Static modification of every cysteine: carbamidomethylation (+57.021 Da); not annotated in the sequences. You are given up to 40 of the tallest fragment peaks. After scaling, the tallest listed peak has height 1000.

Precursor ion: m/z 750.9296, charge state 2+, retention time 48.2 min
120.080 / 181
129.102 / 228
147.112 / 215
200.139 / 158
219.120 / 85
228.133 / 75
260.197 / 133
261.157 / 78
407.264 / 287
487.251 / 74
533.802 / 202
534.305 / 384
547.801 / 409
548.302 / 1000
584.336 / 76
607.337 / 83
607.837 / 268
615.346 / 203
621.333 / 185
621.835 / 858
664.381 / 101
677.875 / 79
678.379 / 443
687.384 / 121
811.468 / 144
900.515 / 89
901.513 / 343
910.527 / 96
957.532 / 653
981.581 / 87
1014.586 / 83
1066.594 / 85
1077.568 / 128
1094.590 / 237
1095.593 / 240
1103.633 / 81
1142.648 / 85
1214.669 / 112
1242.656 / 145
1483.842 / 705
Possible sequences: {"RLETLSSLGHFLK": "90%"}
Modifications: none; Chemical formula: C68H113N19O19; Monoisotopic mass: 1499.8460 Da; Cleavages seen: 5 of 12; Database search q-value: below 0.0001; Protein match: HPt domain-containing protein (SMACR_06235, A0A8S8ZMH7); Position in protein: 74-86; Observed mass: 1499.845 Da; Order not fixed by the main ion series: R1-L8
Fragment ions:
mz,ion
120.08,imm(F)
129.10,y(1)-H2O
147.11,y(1)
260.20,y(2)
407.26,y(3)
547.80,b(10)++
621.33,b(11)++
677.88,b(12)++
900.52,b(8)
957.53,b(9)
1066.59,a(10)
1077.57,b(10)-NH3
1094.59,b(10)
1095.59,b(10) 13C

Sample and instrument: Organism(s): Sordaria macrospora. Sample conditions: strain: R19027 (wild type); genotype: wild type; genome: PRJNA391581; material: mycelium; time: 7 days; medium: BMM liquid medium; method: trypsin digestion, pH 8. Protease: trypsin.